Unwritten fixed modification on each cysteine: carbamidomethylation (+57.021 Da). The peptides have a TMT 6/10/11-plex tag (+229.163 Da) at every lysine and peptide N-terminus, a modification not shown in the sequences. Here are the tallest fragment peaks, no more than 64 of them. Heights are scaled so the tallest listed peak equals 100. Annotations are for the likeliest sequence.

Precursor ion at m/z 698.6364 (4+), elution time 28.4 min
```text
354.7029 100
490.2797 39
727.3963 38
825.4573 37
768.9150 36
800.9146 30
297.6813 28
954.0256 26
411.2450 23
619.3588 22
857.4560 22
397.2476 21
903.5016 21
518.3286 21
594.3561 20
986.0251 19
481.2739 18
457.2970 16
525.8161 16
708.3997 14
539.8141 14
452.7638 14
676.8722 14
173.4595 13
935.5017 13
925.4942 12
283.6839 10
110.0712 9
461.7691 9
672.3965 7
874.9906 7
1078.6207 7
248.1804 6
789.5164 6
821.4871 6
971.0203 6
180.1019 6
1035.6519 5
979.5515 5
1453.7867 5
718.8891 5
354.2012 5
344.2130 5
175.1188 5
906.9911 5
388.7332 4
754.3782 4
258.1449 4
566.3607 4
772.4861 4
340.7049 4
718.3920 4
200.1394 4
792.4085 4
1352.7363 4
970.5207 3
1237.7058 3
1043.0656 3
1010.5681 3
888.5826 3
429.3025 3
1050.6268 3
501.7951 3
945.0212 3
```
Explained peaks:
ion	m/z
imm H	110.0712
y1	175.1188
internal TGV	258.1449
b3++	297.6813
b1	344.2130
b4++	354.7029
b5++	411.2450
a2	429.3025
b6-H2O++	452.7638
b2	457.2970
b6++	461.7691
b7-H2O++	481.2739
b7++	490.2797
y7++	518.3286
b8++	539.8141
a3	566.3607
b3	594.3561
y9++	619.3588
y10++	676.8722
b4	708.3997
y11-H2O++	718.3920
y11-NH3++	718.8891
y11++	727.3963
y12-CH4SO++	768.9150
y5-NH3	772.4861
y5	789.5164
y12++	800.9146
b5	821.4871
y13-CH4SO++	825.4573
y13++	857.4560
y14-CH4SO++	874.9906
y6	888.5826
y15-CH4SO++	903.5016
y14++	906.9911
y15++	935.5017
y16-CH4SO++	954.0256
b7	979.5515
y16++	986.0251
y7	1035.6519
a8	1050.6268
b8	1078.6207
y9	1237.7058
y10	1352.7363
y11	1453.7867
Ranking:
1. NLHNITGVLM(+15.99)TDSDFVSAVKR (confidence 0.99)
Molecular formula: C116[13C]8H205N31[15N]2O37S | Theoretical neutral mass: 2790.5104 Da | Share of listed intensity explained: 83% | Backbone bonds with an ion: 16 of 20 | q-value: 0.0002 | Protein match: A-kinase anchor protein 4 (AKAP4, Q5JQC9) | Location: 389-409 | Species: Homo sapiens | Measured neutral mass: 2790.516 Da | Residues the ladder does not order: S13-D14, S17-K20

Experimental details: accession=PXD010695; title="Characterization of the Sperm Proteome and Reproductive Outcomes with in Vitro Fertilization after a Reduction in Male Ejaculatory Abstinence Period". In terms of species, the sample is from Homo sapiens. The sample: material: sperm from semen; clinical group: normal. The digestion used trypsin. Fragment spectra were generated by HCD and measured on Orbitrap Fusion.